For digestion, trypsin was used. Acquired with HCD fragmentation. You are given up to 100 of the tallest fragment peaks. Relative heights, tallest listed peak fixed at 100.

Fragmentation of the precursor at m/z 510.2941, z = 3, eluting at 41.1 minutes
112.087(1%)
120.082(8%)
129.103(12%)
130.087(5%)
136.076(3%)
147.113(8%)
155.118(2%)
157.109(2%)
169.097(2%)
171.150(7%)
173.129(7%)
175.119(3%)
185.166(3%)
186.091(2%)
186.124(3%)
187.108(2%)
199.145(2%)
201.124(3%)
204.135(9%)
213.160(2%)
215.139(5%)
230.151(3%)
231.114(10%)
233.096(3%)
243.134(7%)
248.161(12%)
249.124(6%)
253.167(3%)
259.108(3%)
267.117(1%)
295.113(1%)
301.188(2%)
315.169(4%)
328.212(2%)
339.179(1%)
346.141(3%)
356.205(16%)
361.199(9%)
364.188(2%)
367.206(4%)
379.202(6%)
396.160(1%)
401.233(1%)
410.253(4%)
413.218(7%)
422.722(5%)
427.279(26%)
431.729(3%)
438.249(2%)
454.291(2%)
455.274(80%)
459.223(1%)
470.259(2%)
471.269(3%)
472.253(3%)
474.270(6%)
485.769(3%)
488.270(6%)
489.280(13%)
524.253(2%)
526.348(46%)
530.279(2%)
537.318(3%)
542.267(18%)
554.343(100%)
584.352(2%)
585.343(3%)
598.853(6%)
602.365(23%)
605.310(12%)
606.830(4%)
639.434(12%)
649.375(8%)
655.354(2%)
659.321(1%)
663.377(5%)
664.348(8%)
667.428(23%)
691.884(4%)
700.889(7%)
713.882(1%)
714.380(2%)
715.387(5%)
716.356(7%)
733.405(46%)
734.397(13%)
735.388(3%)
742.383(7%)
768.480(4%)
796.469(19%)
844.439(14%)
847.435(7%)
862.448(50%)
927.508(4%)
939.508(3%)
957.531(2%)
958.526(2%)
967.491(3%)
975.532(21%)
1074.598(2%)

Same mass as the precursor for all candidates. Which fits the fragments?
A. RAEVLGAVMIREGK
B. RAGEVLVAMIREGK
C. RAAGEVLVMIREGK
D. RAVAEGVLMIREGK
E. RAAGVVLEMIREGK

Option E: RAAGVVLEMIREGK.

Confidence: 99%
Assignments: 147.113: y1; 204.135: y2; 489.280: y4; 602.365: y5; 733.405: y6; 367.206: y6++; 862.448: y7; 431.729: y7++; 975.532: y8; 488.270: y8++; 1074.598: y9; 356.205: b4; 455.274: b5; 554.343: b6; 667.428: b7; 796.469: b8; 927.508: b9; 598.853: b11++; 663.377: b12++; 691.884: b13++; 129.103: y1-H2O; 130.087: y1-NH3; 186.124: y2-H2O; 187.108: y2-NH3; 315.169: y3-H2O; 471.269: y4-H2O; 472.253: y4-NH3; 584.352: y5-H2O; 585.343: y5-NH3; 844.439: y7-H2O; 422.722: y7-H2O++; 957.531: y8-H2O; 339.179: b4-NH3; 438.249: b5-NH3; 537.318: b6-NH3; 328.212: a4; 427.279: a5; 526.348: a6; 639.434: a7; 768.480: a8; 171.150: int. VV-CO; 185.166: int. VL-CO; 199.145: int. VV; 213.160: int. VL; 215.139: int. LE-CO; 243.134: int. LE; 401.233: int. MIR; 530.279: int. EMIR; 112.087: imm(R-NH3); 958.526: y8-H2O M+1